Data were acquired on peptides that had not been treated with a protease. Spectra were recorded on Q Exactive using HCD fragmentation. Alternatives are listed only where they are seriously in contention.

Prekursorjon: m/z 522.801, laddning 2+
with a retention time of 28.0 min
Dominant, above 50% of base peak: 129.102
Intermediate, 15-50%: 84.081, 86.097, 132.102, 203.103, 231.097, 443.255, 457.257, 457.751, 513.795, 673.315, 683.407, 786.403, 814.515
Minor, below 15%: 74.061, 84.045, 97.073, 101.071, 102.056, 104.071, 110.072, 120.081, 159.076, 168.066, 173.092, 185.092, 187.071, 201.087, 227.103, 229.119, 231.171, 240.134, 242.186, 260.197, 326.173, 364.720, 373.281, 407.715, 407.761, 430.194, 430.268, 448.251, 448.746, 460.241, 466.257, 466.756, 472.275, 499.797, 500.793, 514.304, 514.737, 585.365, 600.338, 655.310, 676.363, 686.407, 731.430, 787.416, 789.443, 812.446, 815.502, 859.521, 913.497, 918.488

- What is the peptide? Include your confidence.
  TEKTKPEVL
Estimated confidence: 0.99

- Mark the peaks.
  74.061 a1, 84.045 immonium E-H2O, 84.081 immonium K-NH3, 86.097 immonium L/I, 102.056 immonium E, 132.102 y1, 203.103 a2, 231.097 b2, 231.171 y2, 326.173 internal PEV, 407.715 b7++, 407.761 y7++, 448.251 b8-H2O++, 448.746 b8-NH3++, 457.257 y4, 460.241 b4, 472.275 y8++, 513.795 p-H2O++, 585.365 y5, 686.407 y6, 814.515 y7, 913.497 b8

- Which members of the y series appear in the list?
  y1, y2, y4, y5, y6, y7 and y8.

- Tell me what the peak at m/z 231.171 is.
  Peak at m/z 231.171, assigned y2: the last 2 residues (VL), charge 1+.

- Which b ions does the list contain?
  b2, b4, b7 and b8.